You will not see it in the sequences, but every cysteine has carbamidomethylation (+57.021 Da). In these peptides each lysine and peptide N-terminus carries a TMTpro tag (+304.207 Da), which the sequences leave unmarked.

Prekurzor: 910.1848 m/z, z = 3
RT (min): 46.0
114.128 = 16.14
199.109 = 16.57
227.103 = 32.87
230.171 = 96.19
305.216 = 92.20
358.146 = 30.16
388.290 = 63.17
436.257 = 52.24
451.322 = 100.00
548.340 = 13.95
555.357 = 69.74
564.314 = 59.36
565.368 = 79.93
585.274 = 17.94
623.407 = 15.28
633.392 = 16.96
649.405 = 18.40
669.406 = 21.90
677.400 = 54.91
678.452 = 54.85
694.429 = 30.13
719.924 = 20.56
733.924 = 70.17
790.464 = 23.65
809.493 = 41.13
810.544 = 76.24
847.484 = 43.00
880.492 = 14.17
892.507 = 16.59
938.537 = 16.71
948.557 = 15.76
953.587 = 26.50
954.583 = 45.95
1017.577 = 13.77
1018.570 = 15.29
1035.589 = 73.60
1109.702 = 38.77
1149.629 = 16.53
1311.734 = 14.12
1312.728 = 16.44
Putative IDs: {"MQLKPMEINPEMLNK": "99%"}
Elemental formula: C102[13C]21H209N23[15N]6O32S3; Theoretical neutral mass: 2727.5307 Da; Mass error: +0.7 ppm; Backbone bonds with an ion: 13 of 14; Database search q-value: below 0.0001; Protein match: Ubiquitin carboxyl-terminal hydrolase isozyme L1 (Uchl1, Q9R0P9); Location: 1-15; Protein's organism: Mus musculus; Neutral mass: 2727.533 Da
Ions assigned: 199.109 is int(PE-CO) | 227.103 is int(PE) | 305.216 is whole tag | 358.146 is int(PME) | 436.257 is b1 | 451.322 is y1 | 548.340 is y2-NH3 | 555.357 is b4++ | 564.314 is b2 | 565.368 is y2 | 585.274 is int(PMEIN) | 649.405 is a3 | 669.406 is b6++ | 677.400 is b3 | 678.452 is y3 | 733.924 is b7++ | 790.464 is b8++ | 809.493 is y4 | 847.484 is b9++ | 938.537 is y5 | 1017.577 is y6-H2O | 1018.570 is y6-NH3 | 1035.589 is y6 | 1109.702 is b4 | 1149.629 is y7

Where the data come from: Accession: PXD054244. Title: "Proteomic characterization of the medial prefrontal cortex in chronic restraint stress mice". The sample analysed here came from Mus musculus. Sample conditions: material: medial prefrontal cortex. Protease used: trypsin. The data come from Orbitrap Fusion Lumos.